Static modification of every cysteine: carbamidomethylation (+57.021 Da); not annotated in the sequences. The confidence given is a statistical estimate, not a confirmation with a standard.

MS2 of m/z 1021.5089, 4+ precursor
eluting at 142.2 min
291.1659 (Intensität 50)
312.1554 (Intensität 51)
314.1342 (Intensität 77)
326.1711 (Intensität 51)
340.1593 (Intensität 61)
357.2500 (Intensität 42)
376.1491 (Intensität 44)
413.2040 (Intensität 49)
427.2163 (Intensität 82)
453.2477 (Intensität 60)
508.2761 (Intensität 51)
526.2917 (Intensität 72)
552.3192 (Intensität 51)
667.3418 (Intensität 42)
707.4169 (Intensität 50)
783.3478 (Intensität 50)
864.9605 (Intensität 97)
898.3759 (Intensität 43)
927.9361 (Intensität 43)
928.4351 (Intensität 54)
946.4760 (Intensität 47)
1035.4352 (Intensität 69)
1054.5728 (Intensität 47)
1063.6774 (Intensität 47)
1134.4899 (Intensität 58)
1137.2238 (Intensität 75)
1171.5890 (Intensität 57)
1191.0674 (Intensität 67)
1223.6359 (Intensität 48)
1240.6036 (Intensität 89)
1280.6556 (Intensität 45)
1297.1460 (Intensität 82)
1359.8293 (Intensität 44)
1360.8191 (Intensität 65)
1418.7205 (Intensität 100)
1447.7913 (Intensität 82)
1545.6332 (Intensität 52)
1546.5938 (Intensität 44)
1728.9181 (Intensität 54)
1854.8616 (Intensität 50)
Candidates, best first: {"LTETVMPQNLVDALKPDYVTPLVTYM(ox)VHDSFEESGK": "60%", "other": "40%"}
Assigned peaks:
291.1659 → y3
326.1711 → b3-H2O
340.1593 → internal PQN
376.1491 → internal PDY
427.2163 → b4-H2O
453.2477 → internal PQNL
526.2917 → b5-H2O
667.3418 → internal PQNLVD
783.3478 → y7
898.3759 → y8
927.9361 → y16++
928.4351 → y16++ M+1
1035.4352 → y9
1134.4899 → y10
1545.6332 → y13
1854.8616 → y16

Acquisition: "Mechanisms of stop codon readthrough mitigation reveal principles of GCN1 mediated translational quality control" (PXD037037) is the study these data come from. Species listed for the study: Caenorhabditis elegans and Homo sapiens. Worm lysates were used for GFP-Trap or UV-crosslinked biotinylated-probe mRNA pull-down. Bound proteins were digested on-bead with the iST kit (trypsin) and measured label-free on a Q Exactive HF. The digesting enzyme was trypsin. The instrument in this experiment was Q Exactive HF; ions were fragmented by HCD.